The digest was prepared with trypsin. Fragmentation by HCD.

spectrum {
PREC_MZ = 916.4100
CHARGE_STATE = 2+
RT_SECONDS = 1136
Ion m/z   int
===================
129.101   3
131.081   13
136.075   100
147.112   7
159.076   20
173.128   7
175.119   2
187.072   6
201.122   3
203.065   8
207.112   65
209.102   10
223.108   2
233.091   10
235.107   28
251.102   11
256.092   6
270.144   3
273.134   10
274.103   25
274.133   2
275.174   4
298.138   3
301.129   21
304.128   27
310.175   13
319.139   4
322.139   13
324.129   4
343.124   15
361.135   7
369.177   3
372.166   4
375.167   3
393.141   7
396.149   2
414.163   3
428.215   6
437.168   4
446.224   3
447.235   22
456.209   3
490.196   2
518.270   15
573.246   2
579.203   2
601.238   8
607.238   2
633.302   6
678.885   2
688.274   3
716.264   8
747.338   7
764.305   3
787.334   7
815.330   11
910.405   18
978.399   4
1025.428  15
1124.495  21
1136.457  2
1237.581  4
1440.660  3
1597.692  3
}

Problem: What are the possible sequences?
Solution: AYSADSIVDYNDAHYK (confidence 99%)

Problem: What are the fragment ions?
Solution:
- y1-H2O, 129.10
- SA-CO internal, 131.08
- imm Y, 136.08
- y1, 147.11
- SA internal, 159.08
- SI-CO internal, 173.13
- AD internal, 187.07
- SI internal, 201.12
- DS internal, 203.07
- a2, 207.11
- AH internal, 209.10
- YS-CO internal, 223.11
- YS-H2O internal, 233.09
- b2, 235.11
- YS internal, 251.10
- SAD-H2O internal, 256.09
- HY-CO internal, 273.13
- SAD internal, 274.10
- HY internal, 301.13
- b3-H2O, 304.13
- y2, 310.18
- b3, 322.14
- DAH internal, 324.13
- SADS internal, 361.14
- AHY internal, 372.17
- b4-H2O, 375.17
- DYN internal, 393.14
- YSAD internal, 437.17
- y3, 447.24
- b5-H2O, 490.20
- y4, 518.27
- y5, 633.30
- y6, 747.34
- y7, 910.41
- y8, 1025.43
- y9, 1124.50
- y10, 1237.58

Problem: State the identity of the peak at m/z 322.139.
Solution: m/z 322.139 is b3: the first 3 residues (AYS), charge 1+.